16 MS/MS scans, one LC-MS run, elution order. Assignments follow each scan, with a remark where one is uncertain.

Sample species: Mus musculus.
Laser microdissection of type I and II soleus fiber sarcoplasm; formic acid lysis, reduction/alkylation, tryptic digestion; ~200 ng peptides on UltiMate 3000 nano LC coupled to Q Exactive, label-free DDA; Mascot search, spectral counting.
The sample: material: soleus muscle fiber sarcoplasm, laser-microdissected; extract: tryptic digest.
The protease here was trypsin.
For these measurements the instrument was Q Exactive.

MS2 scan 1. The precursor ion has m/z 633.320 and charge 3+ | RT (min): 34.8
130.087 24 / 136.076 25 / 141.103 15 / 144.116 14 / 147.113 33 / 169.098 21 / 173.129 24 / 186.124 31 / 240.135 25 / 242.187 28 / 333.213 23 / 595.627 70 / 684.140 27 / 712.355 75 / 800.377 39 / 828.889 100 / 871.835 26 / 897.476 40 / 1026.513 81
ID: LKGTEDEVEK[Carbamidomethyl]YSESVK
Estimated confidence: 0.35
Could also be: none in contention
Neutral mass: 1896.938 Da
Assignments: 828.889 is y14²⁺ | 1026.513 is y8 | 712.355 is y6 | 595.627 is y15³⁺ | 897.476 is y7 | 800.377 is y13²⁺ | 147.113 is y1 | 186.124 is int(KG) | 242.187 is b2 | 136.076 is imm. Y | 130.087 is y1-NH3 | 333.213 is y3 | 141.103 is b3-H2O²⁺

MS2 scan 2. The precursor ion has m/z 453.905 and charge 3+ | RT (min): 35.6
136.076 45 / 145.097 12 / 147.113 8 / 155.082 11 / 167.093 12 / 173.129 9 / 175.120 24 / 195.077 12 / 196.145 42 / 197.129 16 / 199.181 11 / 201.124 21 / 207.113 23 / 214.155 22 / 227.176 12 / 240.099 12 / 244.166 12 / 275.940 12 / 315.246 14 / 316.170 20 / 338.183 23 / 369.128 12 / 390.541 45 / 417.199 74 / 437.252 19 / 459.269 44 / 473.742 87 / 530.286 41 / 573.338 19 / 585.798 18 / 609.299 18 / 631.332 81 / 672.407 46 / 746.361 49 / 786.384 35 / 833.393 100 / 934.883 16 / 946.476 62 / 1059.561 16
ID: ATQILSDH[Carbamidomethyl]VYR
Estimated confidence: 0.75
Could also be: none in contention
Neutral mass: 1358.693 Da
Assignments: 833.393 is y6 | 473.742 is y7²⁺ | 631.332 is y4 | 417.199 is y6²⁺ | 946.476 is y7 | 746.361 is y5 | 136.076 is imm. Y | 530.286 is y8²⁺ | 175.120 is y1 | 338.183 is y2 | 201.124 is int(LS) | 316.170 is y4²⁺ | 437.252 is y3 | 585.798 is y9-NH3²⁺ | 1059.561 is y8 | 145.097 is a2 | 227.176 is int(IL) | 199.181 is int(IL-CO) | 155.082 is b2-H2O | 173.129 is int(LS-CO)

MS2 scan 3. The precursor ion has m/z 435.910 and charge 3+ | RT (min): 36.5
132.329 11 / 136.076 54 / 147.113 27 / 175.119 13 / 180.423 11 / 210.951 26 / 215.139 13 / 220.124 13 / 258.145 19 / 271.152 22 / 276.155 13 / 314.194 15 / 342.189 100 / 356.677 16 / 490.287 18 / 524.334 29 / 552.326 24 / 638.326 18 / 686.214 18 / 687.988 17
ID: [Carbamidomethyl]-GRAPLTYTLEK
Estimated confidence: 0.75
Could also be: none in contention
Neutral mass: 1304.708 Da
Assignments: 342.189 is b3 | 136.076 is imm. Y | 524.334 is a5 | 147.113 is y1 | 552.326 is b5 | 271.152 is b2 | 258.145 is y2-H2O | 490.287 is y4 | 314.194 is a3 | 276.155 is y2 | 215.139 is int(LT) | 220.124 is b4²⁺

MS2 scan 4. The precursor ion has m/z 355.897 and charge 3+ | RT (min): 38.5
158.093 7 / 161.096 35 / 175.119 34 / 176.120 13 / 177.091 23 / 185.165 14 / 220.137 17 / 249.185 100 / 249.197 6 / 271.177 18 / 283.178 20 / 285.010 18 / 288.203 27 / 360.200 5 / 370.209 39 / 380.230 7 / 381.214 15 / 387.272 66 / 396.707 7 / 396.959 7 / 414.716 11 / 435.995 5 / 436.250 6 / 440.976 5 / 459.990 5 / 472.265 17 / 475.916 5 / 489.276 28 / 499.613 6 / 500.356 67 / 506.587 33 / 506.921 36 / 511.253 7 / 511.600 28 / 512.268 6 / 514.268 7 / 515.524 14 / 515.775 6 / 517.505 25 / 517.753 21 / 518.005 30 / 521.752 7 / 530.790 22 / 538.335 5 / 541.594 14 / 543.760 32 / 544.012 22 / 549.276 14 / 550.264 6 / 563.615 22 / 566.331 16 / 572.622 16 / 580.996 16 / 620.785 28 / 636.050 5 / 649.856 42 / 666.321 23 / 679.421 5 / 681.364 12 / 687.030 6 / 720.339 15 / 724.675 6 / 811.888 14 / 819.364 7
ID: [Carbamidomethyl]-KPSPVLVLR
Estimated confidence: 0.30
Could also be: K[Carbamidomethyl]PSPVLVLR (confidence 0.25)
Neutral mass: 1064.669 Da
Assignments, assuming the first: 500.356 is y4 | 387.272 is y3 | 370.209 is b3 | 175.119 is y1 | 288.203 is y2 | 283.178 is b2 | 271.177 is y2-NH3 | 566.331 is b5 | 381.214 is int(PSPV) | 158.093 is y1-NH3 | 679.421 is b6 | 538.335 is a5

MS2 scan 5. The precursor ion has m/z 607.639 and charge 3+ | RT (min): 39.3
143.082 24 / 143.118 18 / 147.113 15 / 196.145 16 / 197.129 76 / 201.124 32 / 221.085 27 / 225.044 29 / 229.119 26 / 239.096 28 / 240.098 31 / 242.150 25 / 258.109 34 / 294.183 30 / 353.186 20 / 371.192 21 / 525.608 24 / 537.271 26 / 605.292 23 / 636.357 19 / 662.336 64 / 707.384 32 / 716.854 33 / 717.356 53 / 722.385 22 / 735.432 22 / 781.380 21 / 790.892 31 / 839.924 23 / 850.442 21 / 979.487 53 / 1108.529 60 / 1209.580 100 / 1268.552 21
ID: AAVEQLTEEQK[Carbamidomethyl]NEFK
Estimated confidence: 0.70
Could also be: none in contention
Neutral mass: 1819.895 Da
Assignments: 1209.580 is y9 | 1108.529 is y8 | 979.487 is y7 | 717.356 is y11-NH3²⁺ | 258.109 is int(EQ) | 716.854 is y11-H2O²⁺ | 201.124 is int(VE-CO) | 240.098 is int(EQ-H2O) | 294.183 is y2 | 229.119 is int(VE) | 537.271 is y4 | 242.150 is b3 | 143.082 is b2 | 605.292 is y9²⁺ | 839.924 is y13²⁺ | 722.385 is y5 | 371.192 is b4 | 781.380 is y12-H2O²⁺ | 850.442 is y6 | 353.186 is b4-H2O | 147.113 is y1

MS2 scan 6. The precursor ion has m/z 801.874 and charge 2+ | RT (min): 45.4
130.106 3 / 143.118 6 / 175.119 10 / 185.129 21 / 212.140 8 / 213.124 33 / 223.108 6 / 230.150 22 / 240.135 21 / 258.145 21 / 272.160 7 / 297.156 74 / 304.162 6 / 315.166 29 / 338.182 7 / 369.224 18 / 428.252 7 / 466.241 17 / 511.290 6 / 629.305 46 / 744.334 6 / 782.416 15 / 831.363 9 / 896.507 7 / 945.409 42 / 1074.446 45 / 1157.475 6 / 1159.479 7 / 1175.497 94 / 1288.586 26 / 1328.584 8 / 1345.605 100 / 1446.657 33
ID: [Carbamidomethyl]-VTGLTENSDYQYR
Estimated confidence: 0.85
Could also be: none in contention
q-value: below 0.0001
Neutral mass: 1601.733 Da
Assignments: 1345.605 is y11 | 1175.497 is y9 | 297.156 is b3-H2O | 629.305 is y4 | 1074.446 is y8 | 945.409 is y7 | 1446.657 is y12 | 315.166 is b3 | 1288.586 is y10 | 230.150 is a2 | 258.145 is b2 | 240.135 is b2-H2O | 466.241 is y3 | 175.119 is y1 | 831.363 is y6 | 1328.584 is y11-NH3 | 428.252 is b4 | 338.182 is y2 | 272.160 is int(TGL) | 744.334 is y5 | 1157.475 is y9-H2O | 511.290 is b5-H2O

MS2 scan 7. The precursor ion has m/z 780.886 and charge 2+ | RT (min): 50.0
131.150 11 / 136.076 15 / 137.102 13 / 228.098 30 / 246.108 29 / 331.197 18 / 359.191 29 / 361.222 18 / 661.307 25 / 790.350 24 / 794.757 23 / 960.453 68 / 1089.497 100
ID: STGLIEGLEYEH[Carbamidomethyl]R
Estimated confidence: 0.60
Could also be: STGLIEGLEYE[Carbamidomethyl]HR (confidence 0.10)
Neutral mass: 1559.757 Da
Assignments, assuming the first: 1089.497 is y8 | 960.453 is y7 | 228.098 is b3-H2O | 246.108 is b3 | 359.191 is b4 | 661.307 is y4 | 790.350 is y5 | 331.197 is a4 | 136.076 is imm. Y

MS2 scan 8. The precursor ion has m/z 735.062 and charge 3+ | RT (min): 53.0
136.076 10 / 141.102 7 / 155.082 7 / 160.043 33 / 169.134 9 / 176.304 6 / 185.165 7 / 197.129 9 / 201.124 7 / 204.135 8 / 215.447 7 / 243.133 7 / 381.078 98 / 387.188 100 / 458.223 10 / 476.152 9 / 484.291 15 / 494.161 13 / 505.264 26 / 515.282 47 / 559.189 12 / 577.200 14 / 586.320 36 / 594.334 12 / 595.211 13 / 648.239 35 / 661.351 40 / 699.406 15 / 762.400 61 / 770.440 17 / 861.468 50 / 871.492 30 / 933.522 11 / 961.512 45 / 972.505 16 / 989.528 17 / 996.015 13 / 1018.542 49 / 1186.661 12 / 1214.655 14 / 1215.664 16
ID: VLDRPGPPEGPVQVTGVTAE[Carbamidomethyl]K
Estimated confidence: 0.20
Could also be: VLDRPGPPEGPVQVTGVTAEK[Carbamidomethyl] (confidence 0.15)
Neutral mass: 2202.164 Da
Assignments, assuming the first: 387.188 is y3-NH3 | 762.400 is y7 | 861.468 is y8 | 1018.542 is b10 | 961.512 is b9 | 661.351 is y6 | 586.320 is y5-H2O | 505.264 is y4 | 989.528 is y9 | 1215.664 is b12 13C | 972.505 is y9-NH3 | 484.291 is b4 | 1214.655 is b12 | 996.015 is y19²⁺ | 1186.661 is a12 | 933.522 is a9 | 458.223 is int(VTAE[Carbamidomethyl]) | 197.129 is int(PV) | 169.134 is int(PV-CO) | 201.124 is int(VT) | 185.165 is a2 | 155.082 is int(PG)

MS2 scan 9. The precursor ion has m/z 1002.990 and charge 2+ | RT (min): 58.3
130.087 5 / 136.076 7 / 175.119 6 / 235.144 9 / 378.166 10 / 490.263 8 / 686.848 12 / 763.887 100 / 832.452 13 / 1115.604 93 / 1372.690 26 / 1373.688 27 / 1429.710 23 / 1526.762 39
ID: VYDTPGPC[Carbamidomethyl]PSVSVK[Formyl]EVSR
Estimated confidence: 0.40
Could also be: none in contention
Neutral mass: 2003.965 Da
Assignments: 763.887 is y14²⁺ | 1115.604 is y10 | 1526.762 is y14 | 1373.688 is y12 13C | 1372.690 is y12 | 1429.710 is y13 | 832.452 is y7 | 686.848 is y12²⁺ | 378.166 is b3 | 235.144 is a2 | 490.263 is y4 | 136.076 is imm. Y | 175.119 is y1

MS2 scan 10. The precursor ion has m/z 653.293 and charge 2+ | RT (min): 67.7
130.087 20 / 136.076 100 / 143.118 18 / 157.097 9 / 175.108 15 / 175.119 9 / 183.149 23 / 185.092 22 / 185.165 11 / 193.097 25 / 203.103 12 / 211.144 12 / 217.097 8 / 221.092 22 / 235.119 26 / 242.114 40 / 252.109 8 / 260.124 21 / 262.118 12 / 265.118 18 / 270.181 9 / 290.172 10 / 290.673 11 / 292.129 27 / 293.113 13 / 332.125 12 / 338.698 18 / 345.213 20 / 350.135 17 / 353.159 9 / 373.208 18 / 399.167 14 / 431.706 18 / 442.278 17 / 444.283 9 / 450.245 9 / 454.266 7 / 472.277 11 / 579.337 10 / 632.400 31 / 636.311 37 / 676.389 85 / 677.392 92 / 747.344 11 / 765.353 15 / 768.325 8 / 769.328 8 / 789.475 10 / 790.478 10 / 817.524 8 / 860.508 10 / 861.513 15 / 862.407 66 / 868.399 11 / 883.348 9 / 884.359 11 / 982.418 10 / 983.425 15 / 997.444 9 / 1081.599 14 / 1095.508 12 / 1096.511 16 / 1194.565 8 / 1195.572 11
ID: unidentified
Neutral mass: 1304.571 Da

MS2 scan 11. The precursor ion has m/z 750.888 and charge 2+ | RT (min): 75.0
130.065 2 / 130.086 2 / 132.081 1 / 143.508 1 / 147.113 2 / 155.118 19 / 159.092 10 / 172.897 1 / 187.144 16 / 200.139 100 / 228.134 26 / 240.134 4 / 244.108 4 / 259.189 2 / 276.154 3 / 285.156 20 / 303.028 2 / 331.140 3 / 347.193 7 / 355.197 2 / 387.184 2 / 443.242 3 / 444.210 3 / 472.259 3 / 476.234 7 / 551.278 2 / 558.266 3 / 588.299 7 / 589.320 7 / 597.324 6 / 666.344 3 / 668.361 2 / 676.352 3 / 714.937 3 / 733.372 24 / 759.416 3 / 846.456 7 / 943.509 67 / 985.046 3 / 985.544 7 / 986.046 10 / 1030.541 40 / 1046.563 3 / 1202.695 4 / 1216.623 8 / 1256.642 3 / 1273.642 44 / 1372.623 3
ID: [Carbamidomethyl]-GIGWSPLGSLEAEK
Estimated confidence: 0.65
Could also be: none in contention
Neutral mass: 1499.761 Da
Assignments: 200.139 is a2 | 943.509 is y9 | 1273.642 is y12 | 1030.541 is y10 | 228.134 is b2 | 733.372 is y7 | 285.156 is b3 | 159.092 is imm. W | 1216.623 is y11 | 846.456 is y8 | 476.234 is y4 | 347.193 is y3 | 589.320 is y5 | 597.324 is int(PLGSLE) | 244.108 is int(GW) | 676.352 is y6 | 472.259 is y9²⁺ | 331.140 is int(GWS) | 558.266 is b5 | 276.154 is y2 | 355.197 is int(SPLG) | 130.086 is y1-NH3 | 147.113 is y1

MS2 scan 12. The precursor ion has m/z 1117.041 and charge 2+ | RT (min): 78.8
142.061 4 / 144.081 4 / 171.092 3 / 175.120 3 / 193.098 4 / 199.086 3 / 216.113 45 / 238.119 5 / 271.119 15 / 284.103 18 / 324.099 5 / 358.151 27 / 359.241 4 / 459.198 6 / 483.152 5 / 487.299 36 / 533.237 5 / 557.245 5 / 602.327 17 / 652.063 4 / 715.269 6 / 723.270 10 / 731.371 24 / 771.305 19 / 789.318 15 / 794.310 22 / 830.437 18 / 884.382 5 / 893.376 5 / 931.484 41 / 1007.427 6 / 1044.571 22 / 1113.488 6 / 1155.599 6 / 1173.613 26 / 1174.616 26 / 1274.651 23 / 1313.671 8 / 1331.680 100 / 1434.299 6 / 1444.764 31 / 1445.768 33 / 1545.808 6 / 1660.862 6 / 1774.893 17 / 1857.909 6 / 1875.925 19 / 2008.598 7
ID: [Carbamidomethyl]-WNTDNTLGTEITVEDQLAR
Estimated confidence: 0.70
Could also be: none in contention
Neutral mass: 2232.067 Da
Assignments: 1331.680 is y12 | 216.113 is a1 | 931.484 is y8 | 487.299 is y4 | 1445.768 is y13 13C | 1444.764 is y13 | 358.151 is b2 | 1174.616 is y10 13C | 1173.613 is y10 | 731.371 is y6 | 1274.651 is y11 | 1044.571 is y9 | 771.305 is b6-H2O | 1875.925 is y17 | 830.437 is y7 | 602.327 is y5 | 1774.893 is y16 | 789.318 is b6 | 1313.671 is y12-H2O | 459.198 is b3 | 1857.909 is y17-H2O | 1545.808 is y14 | 1155.599 is y10-H2O | 884.382 is b7-H2O | 359.241 is y3 | 175.120 is y1

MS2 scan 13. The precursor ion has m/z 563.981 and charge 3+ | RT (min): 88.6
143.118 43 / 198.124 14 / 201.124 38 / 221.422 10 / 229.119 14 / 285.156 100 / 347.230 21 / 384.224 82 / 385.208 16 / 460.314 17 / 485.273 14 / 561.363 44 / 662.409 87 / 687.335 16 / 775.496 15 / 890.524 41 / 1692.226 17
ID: [Carbamidomethyl]-INVTDSLDLTTLSIK
Estimated confidence: 0.75
Could also be: none in contention
Neutral mass: 1688.921 Da
Assignments: 285.156 is b2 | 662.409 is y6 | 384.224 is b3 | 561.363 is y5 | 143.118 is a1 | 890.524 is y8 | 201.124 is int(VT) | 347.230 is y3 | 460.314 is y4 | 687.335 is b6 | 775.496 is y7 | 485.273 is b4 | 229.119 is int(LD)

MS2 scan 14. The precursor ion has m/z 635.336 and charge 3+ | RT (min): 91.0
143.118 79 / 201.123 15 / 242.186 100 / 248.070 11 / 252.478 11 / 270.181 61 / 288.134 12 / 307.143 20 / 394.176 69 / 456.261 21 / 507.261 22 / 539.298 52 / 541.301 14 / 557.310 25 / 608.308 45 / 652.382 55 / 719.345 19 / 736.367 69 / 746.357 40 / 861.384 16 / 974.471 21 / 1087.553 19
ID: [Carbamidomethyl]-LVWTLVDANVQTLSC[Carbamidomethyl]K
Estimated confidence: 0.75
Could also be: none in contention
Neutral mass: 1902.986 Da
Assignments: 242.186 is a2 | 143.118 is a1 | 394.176 is y3 | 736.367 is y6 | 270.181 is b2 | 652.382 is b5-H2O | 539.298 is b4-H2O | 608.308 is y5 | 557.310 is b4 | 507.261 is y4 | 456.261 is b3 | 307.143 is y2 | 719.345 is y6-NH3 | 201.123 is int(LS) | 288.134 is int(WT) | 248.070 is int(SC[Carbamidomethyl])

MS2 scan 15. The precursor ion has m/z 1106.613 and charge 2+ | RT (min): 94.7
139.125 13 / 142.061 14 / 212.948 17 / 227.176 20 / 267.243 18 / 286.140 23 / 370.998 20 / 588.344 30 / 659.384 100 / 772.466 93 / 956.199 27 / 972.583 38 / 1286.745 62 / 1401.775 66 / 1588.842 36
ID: IILDGLDADNTVTVIAGSK[Formyl]LR
Estimated confidence: 0.40
Could also be: none in contention
Neutral mass: 2211.211 Da
Assignments: 659.384 is y6 | 772.466 is y7 | 1401.775 is y13 | 1286.745 is y12 | 972.583 is y9 | 588.344 is y5 | 286.140 is int(LDG) | 227.176 is b2

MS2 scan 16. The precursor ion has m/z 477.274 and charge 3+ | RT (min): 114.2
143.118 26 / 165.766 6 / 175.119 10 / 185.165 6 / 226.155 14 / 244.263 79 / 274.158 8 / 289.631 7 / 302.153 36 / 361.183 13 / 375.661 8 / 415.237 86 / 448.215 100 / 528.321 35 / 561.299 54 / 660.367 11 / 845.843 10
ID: [Carbamidomethyl]-LMLLLEVISGER
Estimated confidence: 0.70
Could also be: none in contention
Neutral mass: 1428.800 Da
Assignments: 448.215 is y4 | 415.237 is b3 | 561.299 is y5 | 302.153 is b2 | 528.321 is b4 | 143.118 is a1 | 361.183 is y3 | 660.367 is y6 | 175.119 is y1 | 274.158 is a2